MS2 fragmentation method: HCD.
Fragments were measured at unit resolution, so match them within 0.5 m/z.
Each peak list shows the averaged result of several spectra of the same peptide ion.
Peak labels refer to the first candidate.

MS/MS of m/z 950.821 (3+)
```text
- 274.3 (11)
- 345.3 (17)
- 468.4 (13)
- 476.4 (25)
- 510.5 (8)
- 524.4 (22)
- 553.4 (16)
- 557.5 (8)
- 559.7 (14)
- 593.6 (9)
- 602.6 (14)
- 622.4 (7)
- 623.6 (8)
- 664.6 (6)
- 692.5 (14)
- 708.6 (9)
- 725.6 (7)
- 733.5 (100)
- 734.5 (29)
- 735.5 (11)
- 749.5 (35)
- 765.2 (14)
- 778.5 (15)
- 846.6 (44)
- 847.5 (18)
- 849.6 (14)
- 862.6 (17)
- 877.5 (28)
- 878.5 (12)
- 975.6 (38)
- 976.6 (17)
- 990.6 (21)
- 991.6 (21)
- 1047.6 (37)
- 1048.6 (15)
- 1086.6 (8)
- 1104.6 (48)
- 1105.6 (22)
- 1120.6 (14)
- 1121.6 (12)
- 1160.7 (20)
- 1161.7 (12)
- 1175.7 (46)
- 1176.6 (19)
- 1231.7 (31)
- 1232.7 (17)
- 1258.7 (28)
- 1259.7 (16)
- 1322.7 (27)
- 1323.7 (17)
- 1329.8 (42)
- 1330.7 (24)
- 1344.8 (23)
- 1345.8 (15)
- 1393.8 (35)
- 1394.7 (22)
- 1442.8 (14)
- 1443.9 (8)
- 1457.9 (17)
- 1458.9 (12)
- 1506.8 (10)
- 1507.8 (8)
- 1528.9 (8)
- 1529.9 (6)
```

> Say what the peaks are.
- 274.3: y(2)
- 345.3: y(3)
- 476.4: y(4)
- 733.5: y(7)
- 846.6: y(8)
- 975.6: y(9)
- 1104.6: y(10)
- 1175.7: y(11)
- 1322.7: y(12)
- 1393.8: y(13)
- 1506.8: y(14)
- 553.4: b(5)
- 778.5: b(8)
- 877.5: b(9)
- 990.6: b(10)
- 1047.6: b(11)
- 524.4: b(11)++
- 1160.7: b(12)
- 1231.7: b(13)
- 1344.8: b(14)
- 1457.9: b(15)
- 1528.9: b(16)
- 765.2: b(16)++
- 1086.6: y(10)-H2O
- 1329.8: b(27)-H2O++
- 734.5: y(7) isotope
- 847.5: y(8) isotope
- 878.5: b(9) isotope
- 976.6: y(9) isotope
- 1048.6: b(11) isotope
- 1105.6: y(10) isotope
- 1161.7: b(12) isotope
- 1176.6: y(11) isotope
- 1232.7: b(13) isotope
- 1323.7: y(12) isotope
- 1345.8: b(14) isotope
- 1394.7: y(13) isotope
- 1458.9: b(15) isotope
- 1507.8: y(14) isotope
- 1529.9: b(16) isotope

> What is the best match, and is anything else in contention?
GETHQGPAVLGIALIAM(ox)AEELGAEMAVR
P(correct): 98%

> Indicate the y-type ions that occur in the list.
y2, y3, y4, y7, y8, y9, y10, y11, y12, y13 and y14.